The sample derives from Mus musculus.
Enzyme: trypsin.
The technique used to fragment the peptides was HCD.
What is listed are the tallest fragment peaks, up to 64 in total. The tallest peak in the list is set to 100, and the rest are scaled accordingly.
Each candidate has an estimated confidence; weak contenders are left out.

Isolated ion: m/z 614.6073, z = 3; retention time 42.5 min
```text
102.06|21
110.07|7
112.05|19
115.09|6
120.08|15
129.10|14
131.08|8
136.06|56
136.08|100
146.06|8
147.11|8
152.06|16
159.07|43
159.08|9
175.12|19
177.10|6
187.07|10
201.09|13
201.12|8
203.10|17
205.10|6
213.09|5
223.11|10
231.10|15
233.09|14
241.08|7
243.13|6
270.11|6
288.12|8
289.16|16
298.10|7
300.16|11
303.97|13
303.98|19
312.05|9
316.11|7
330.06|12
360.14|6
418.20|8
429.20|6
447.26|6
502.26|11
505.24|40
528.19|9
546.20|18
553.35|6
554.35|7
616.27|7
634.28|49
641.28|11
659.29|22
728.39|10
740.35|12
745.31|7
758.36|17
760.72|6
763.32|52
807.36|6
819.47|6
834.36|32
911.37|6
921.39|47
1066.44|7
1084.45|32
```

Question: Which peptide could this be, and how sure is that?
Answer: TEEGEIVYSAEESENR
Assignment confidence: 0.99

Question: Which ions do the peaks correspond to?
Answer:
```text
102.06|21 [immonium E]
110.07|7 [none]
112.05|19 [none]
115.09|6 [none]
120.08|15 [none]
129.10|14 [none]
131.08|8 [int(SA-CO)]
136.06|56 [none]
136.08|100 [immonium Y]
146.06|8 [none]
147.11|8 [none]
152.06|16 [none]
159.07|43 [none]
159.08|9 [int(SA)]
175.12|19 [y1]
177.10|6 [none]
187.07|10 [int(EG)]
201.09|13 [int(AE)]
201.12|8 [none]
203.10|17 [a2]
205.10|6 [none]
213.09|5 [b2-H2O]
223.11|10 [none]
231.10|15 [b2]
233.09|14 [none]
241.08|7 [none]
243.13|6 [int(EI)]
270.11|6 [int(SAE-H2O)]
288.12|8 [int(SAE)]
289.16|16 [y2]
298.10|7 [int(EEG-H2O)]
300.16|11 [int(GEI)]
303.97|13 [none]
303.98|19 [none]
312.05|9 [none]
316.11|7 [int(EEG)]
330.06|12 [none]
360.14|6 [b3]
418.20|8 [y3]
429.20|6 [int(EGEI)]
447.26|6 [none]
502.26|11 [none]
505.24|40 [y4]
528.19|9 [b5-H2O]
546.20|18 [b5]
553.35|6 [none]
554.35|7 [none]
616.27|7 [y5-H2O]
634.28|49 [y5]
641.28|11 [b6-H2O]
659.29|22 [b6]
728.39|10 [none]
740.35|12 [b7-H2O]
745.31|7 [y6-H2O]
758.36|17 [b7]
760.72|6 [none]
763.32|52 [y6]
807.36|6 [none]
819.47|6 [none]
834.36|32 [y7]
911.37|6 [none]
921.39|47 [y8]
1066.44|7 [y9-H2O]
1084.45|32 [y9]
```

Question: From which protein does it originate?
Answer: Heterogeneous nuclear ribonucleoprotein L-like (Hnrnpll, Q921F4), residues 29 to 44.

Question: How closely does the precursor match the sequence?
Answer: +2.1 ppm, based on a calculated m/z of 614.6060.

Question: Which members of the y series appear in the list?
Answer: y1, y2, y3, y4, y5, y6, y7, y8 and y9.

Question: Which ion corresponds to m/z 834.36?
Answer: m/z 834.36 is assigned as y7, that is, the last 7 residues (AEESENR), charge 1+.